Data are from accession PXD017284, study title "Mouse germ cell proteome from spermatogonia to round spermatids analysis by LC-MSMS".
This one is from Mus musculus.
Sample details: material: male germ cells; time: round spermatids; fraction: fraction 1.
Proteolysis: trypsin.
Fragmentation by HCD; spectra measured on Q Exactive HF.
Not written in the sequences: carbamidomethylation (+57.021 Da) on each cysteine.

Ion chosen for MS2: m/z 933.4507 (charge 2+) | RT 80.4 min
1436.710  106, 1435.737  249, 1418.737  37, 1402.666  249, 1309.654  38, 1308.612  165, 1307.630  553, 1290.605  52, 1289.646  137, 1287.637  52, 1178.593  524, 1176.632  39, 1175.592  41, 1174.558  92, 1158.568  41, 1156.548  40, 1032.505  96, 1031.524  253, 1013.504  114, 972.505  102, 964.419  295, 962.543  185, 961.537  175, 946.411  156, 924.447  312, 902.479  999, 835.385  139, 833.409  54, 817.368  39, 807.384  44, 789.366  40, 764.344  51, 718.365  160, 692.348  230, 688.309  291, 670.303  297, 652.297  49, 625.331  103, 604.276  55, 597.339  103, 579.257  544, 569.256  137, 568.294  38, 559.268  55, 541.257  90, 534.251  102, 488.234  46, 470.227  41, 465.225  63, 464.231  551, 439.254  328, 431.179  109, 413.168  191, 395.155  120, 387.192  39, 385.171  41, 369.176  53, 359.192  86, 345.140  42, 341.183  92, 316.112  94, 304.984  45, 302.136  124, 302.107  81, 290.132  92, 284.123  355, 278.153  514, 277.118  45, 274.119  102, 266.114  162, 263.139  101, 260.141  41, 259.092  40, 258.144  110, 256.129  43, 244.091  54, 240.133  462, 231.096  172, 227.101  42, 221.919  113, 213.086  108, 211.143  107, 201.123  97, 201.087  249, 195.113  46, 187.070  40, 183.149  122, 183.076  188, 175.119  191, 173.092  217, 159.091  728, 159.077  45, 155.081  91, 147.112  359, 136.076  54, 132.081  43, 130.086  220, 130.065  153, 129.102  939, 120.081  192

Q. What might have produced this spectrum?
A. EATEKEFEPLLN(+0.98)WMK
ID confidence: confident
Not ruled out: none found

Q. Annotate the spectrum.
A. 120.081 is Imm-F | 129.102 is y1-H2O | 130.086 is y1-NH3 | 147.112 is y1 | 159.091 is Imm-W | 173.092 is a2 | 183.076 is b2-H2O | 183.149 is PL-CO internal | 201.087 is b2 | 211.143 is PL internal | 213.086 is TE-H2O internal | 227.101 is EP internal | 231.096 is TE internal | 240.133 is EK-H2O internal | 258.144 is EK internal | 260.141 is y2-H2O | 277.118 is EF internal | 278.153 is y2 | 284.123 is b3-H2O | 302.136 is b3 | 341.183 is TEK-H2O internal | 359.192 is TEK internal | 413.168 is b4-H2O | 431.179 is b4 | 439.254 is PLLN(+0.98) internal | 464.231 is y3 | 488.234 is TEKE internal | 534.251 is EKEF internal | 541.257 is b5-H2O | 559.268 is b5 | 579.257 is y4 | 625.331 is PLLN(+0.98)W internal | 670.303 is b6-H2O | 688.309 is b6 | 692.348 is y5 | 718.365 is y11 2+ | 807.384 is a7 | 817.368 is b7-H2O | 833.409 is y13 2+ | 835.385 is b7 | 902.479 is y7 | 924.447 is precursor-H2O 2+ | 946.411 is b8-H2O | 964.419 is b8 | 1013.504 is y8-H2O | 1031.524 is y8 | 1156.548 is b10-H2O | 1174.558 is b10 | 1178.593 is y9 | 1287.637 is b11 | 1290.605 is y10-NH3 | 1307.630 is y10 | 1402.666 is b12 | 1435.737 is y11

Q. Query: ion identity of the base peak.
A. m/z 902.479, ion y7, the last 7 residues (PLLNWMK), charge 1+.

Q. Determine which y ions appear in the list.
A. y1, y2, y3, y4, y5, y7, y8, y9, y10, y11 and y13.

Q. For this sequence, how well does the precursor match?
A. Taking 933.4531 as the calculated m/z, the error equals -2.6 ppm.

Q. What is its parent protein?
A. Endoplasmin (Hsp90b1, P08113), residues 609 to 623.